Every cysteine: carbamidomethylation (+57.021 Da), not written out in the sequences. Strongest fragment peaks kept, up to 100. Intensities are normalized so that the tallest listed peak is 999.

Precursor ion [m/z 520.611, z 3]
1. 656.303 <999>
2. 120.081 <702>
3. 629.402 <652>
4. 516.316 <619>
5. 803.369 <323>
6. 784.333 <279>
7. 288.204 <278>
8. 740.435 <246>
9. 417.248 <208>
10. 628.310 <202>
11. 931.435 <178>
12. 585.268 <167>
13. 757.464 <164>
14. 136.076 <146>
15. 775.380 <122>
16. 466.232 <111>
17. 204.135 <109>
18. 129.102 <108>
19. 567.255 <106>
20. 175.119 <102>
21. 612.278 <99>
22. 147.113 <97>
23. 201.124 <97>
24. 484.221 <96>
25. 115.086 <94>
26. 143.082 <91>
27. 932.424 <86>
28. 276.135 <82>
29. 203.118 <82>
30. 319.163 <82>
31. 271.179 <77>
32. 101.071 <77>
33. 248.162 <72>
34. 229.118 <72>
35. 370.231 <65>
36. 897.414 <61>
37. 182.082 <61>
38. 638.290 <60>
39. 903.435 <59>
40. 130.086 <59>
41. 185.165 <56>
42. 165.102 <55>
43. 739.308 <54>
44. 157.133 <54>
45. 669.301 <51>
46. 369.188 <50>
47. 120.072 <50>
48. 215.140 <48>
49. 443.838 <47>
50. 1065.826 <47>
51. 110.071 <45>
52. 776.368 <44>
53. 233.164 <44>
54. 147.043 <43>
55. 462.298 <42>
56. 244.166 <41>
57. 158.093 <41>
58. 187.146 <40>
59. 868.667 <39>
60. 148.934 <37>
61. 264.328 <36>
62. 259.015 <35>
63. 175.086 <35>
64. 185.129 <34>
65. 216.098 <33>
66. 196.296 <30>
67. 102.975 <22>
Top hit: RPDDTAFQIVELR
Reliability: 0.99
Formula: C68H110N20O22
Intensity explained: 68%
Cleavages seen: 10 of 12
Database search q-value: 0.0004
From protein: SUN domain-containing protein 1 (SUN1, O94901)
Location: 749-761
Peak identities:
101.071 → imm. Q
120.081 → imm. F
158.093 → y1-NH3
175.119 → y1
201.124 → VE-CO internal
229.118 → VE internal
271.179 → y2-NH3
276.135 → FQ internal
288.204 → y2
369.188 → b3
370.231 → y6-H2O++
417.248 → y3
484.221 → b4
516.316 → y4
567.255 → b5-H2O
585.268 → b5
628.310 → b11-NH3++
629.402 → y5
638.290 → b6-H2O
656.303 → b6
740.435 → y6-NH3
757.464 → y6
775.380 → a7
803.369 → b7
903.435 → a8
931.435 → b8

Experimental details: The sample originates from Homo sapiens. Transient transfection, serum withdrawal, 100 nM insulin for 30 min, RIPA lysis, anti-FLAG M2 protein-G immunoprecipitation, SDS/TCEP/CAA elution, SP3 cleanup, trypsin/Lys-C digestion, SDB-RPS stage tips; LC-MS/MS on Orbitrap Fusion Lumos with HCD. The sample: strain: HEK293T; material: cells; treatment: insulin; dose: 100 nM; time: 30 min; extract: anti-FLAG immunoprecipitation. Protease: trypsin. Analysis was carried out on Orbitrap Fusion Lumos. The peak lists were processed by MaxQuant, which moves fragments of known charge to their 1+ m/z.